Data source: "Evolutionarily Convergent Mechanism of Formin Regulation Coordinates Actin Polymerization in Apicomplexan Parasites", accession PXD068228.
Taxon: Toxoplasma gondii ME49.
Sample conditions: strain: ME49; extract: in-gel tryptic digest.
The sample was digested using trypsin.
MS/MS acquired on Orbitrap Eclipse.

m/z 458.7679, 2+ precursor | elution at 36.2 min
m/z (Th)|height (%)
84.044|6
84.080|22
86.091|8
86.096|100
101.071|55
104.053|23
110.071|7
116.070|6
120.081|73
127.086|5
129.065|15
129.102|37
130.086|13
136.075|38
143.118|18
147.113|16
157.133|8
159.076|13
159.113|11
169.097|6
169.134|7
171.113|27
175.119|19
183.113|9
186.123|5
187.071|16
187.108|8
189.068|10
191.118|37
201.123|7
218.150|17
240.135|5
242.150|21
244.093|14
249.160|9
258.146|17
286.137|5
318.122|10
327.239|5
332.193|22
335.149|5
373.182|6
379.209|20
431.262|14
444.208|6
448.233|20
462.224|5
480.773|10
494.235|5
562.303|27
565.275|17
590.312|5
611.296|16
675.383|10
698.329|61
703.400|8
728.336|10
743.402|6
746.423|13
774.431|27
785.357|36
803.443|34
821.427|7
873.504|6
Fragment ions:
ion	m/z
imm Q-NH3	84.04
imm K-NH3	84.08
imm L/I	86.10
imm Q	101.07
imm M	104.05
y1-H2O	129.10
y1-NH3	130.09
a2	143.12
y1	147.11
b2	171.11
b3	242.15
y2-NH3	258.15
y3	332.19
y4	431.26
y5	562.30
y6	675.38
y7	746.42
y8	803.44
Top candidate: LGAIMVGQK (near certain, 99%)
Modifications: none
Intensity explained: 42%
Bond coverage: 7 of 8
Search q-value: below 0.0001
Source protein: C3H1-type domain-containing protein (TGME49_308870, A0A125YG75)
Residues: 47-55
Precursor neutral mass: 915.521 Da
Likely also present: MGYADGFR (2+), giving y1 175.12, b2 189.07, y3 379.21, y4 494.24, y5 565.28, y6 728.34, y7 785.36